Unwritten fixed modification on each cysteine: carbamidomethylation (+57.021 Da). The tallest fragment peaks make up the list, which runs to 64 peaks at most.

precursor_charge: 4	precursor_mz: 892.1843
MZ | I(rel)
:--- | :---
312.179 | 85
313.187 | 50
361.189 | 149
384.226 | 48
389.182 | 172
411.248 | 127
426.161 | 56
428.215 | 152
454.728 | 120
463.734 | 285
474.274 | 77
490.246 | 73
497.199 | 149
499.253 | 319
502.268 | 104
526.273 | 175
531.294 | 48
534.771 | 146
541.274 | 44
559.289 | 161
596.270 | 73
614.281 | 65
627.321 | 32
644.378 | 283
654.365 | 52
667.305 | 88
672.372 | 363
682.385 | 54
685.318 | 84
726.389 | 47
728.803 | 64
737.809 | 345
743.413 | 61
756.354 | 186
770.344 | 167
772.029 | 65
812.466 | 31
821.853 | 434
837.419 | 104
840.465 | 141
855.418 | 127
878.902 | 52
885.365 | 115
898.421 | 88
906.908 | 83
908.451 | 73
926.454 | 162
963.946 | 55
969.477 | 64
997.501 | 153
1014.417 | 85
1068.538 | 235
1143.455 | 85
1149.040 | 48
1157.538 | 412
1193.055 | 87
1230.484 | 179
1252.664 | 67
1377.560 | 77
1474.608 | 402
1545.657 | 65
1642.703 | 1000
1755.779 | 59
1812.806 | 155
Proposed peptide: EAGEGAVAAVAAALAPSGFLGLPAPFSEEDEDDVHR
Confidence: near certain, 99%
Formula: C156H237N41O55
Explained intensity: 69%
Protein match: Transcription factor E4F1 (E4F1, Q66K89)
Protein positions: 24-59
Organism: Homo sapiens
Residues the ladder does not order: E1-V7, P16-L20, E31-D32, H35-R36
Peak identities: 312.179 is y2, 313.187 is internal-AVAA, 389.182 is internal-PSGF, 411.248 is y3, 426.161 is b5-H2O, 497.199 is b6-H2O, 502.268 is internal-PSGFL, 526.273 is y4, 559.289 is internal-PSGFLG, 596.270 is b7-H2O, 614.281 is b7, 667.305 is b8-H2O, 685.318 is b8, 728.803 is y12-H2O++, 737.809 is y12++, 756.354 is b9, 770.344 is y6, 772.029 is y21+++, 821.853 is y14++, 837.419 is b10-H2O, 855.418 is b10, 885.365 is y7, 906.908 is y16++, 908.451 is b11-H2O, 926.454 is b11, 997.501 is b12, 1014.417 is y8, 1068.538 is b13, 1143.455 is y9, 1157.538 is y21++, 1193.055 is y22++, 1230.484 is y10, 1252.664 is b15, 1377.560 is y11, 1474.608 is y12, 1545.657 is y13, 1642.703 is y14, 1755.779 is y15, 1812.806 is y16

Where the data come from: Organism: Homo sapiens. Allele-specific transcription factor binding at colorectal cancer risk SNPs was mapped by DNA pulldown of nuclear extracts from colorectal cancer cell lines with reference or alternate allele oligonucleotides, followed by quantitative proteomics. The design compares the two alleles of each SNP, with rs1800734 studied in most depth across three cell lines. Nuclear extracts pulled down with allele-specific DNA baits, dimethyl labelled or label-free, digested; nanoLC-MS/MS on Q Exactive. Nuclear proteome by FASP and strong anion exchange fractionation, 4 h gradient. Digestion protease: trypsin. Frag. method: HCD.